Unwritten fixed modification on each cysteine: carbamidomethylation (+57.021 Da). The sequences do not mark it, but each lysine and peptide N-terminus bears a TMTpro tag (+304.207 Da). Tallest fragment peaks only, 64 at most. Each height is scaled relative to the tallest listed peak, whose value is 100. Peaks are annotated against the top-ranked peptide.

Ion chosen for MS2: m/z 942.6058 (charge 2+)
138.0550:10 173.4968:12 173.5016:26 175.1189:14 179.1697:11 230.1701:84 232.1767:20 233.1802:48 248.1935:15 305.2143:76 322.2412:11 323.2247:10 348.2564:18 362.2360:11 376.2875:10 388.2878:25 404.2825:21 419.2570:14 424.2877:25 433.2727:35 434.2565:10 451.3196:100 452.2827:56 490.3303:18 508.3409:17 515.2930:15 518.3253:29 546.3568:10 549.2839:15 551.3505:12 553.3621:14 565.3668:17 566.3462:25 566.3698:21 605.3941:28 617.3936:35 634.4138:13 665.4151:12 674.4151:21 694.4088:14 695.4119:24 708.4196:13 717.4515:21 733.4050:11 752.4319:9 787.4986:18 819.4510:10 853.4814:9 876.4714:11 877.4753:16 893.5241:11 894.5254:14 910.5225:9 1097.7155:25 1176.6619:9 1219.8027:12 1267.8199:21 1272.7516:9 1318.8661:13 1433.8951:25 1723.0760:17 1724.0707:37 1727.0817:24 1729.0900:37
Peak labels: y1 at 451.3196, y2 at 566.3462, y3 at 665.4151, y4 at 1097.7155, y6 at 1267.8199, y6^2 at 634.4138, b1 at 362.2360, b2 at 419.2570, b3 at 518.3253, b4 at 617.3936, b5 at 674.4151, b6 at 787.4986, b7 at 1219.8027, b8 at 1318.8661, b9 at 1433.8951, b9^2 at 717.4515, a3 at 490.3303, whole tag at 305.2143
Sequence: GGVVGIKVDK
Certainty: high
Modifications: only the fixed ones; Error: -2.9 ppm; Cleavages seen: 9 of 9; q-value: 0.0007; Precursor neutral mass: 1883.197 Da

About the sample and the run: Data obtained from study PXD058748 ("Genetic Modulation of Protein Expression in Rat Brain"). Sample from Rattus norvegicus. Experimental condition: material: whole brain. Enzyme used for proteolysis: trypsin. Fragmentation was carried out by HCD, with Orbitrap Fusion as the instrument.